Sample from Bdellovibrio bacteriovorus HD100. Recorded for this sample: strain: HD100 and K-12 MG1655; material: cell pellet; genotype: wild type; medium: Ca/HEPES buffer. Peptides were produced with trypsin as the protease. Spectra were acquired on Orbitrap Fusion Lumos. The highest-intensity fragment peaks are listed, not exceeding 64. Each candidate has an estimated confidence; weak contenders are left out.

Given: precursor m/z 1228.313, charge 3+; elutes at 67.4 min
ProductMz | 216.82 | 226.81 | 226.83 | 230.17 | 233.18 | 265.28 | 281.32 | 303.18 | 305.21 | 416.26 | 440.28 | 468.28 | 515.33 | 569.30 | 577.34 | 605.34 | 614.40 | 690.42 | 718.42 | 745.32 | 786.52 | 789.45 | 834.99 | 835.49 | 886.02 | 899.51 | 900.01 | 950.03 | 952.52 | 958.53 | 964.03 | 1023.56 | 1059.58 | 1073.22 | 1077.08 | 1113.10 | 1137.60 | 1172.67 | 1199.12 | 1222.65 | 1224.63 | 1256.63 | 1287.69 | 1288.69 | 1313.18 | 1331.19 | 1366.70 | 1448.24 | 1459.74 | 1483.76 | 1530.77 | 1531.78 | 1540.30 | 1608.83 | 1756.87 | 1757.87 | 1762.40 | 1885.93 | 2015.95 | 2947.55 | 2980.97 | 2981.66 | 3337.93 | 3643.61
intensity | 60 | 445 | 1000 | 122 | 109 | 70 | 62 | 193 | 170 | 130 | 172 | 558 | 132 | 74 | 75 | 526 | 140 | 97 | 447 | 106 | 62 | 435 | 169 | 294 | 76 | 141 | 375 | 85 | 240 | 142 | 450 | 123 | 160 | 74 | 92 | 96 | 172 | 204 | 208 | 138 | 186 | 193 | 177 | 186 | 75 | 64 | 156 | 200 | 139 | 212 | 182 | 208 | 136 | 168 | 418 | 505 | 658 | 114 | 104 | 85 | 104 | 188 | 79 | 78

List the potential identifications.
(tmtpro)-YHLAYANVK(tmtpro)EEPEAGDDITSQEVVLGAR
How sure: 0.99
Next best: none

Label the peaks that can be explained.
303.18 (y3), 416.26 (y4), 515.33 (y5), 614.40 (y6), 958.53 (y9), 1059.58 (y10), 1172.67 (y11), 1287.69 (y12), 1459.74 (y14), 1530.77 (y15), 1756.87 (y17), 1885.93 (y18), 468.28 (b1), 605.34 (b2), 718.42 (b3), 789.45 (b4), 952.52 (b5), 1023.56 (b6), 1137.60 (b7), 569.30 (b7^2), 834.99 (b9^2), 899.51 (b10^2), 964.03 (b11^2), 1077.08 (b13^2), 440.28 (a1), 577.34 (a2), 690.42 (a3), 1222.65 (prec-NH3^3), 305.21 (whole tag), 835.49 (b9^2 iso1), 1288.69 (y12 iso1), 1531.78 (y15 iso1), 1757.87 (y17 iso1)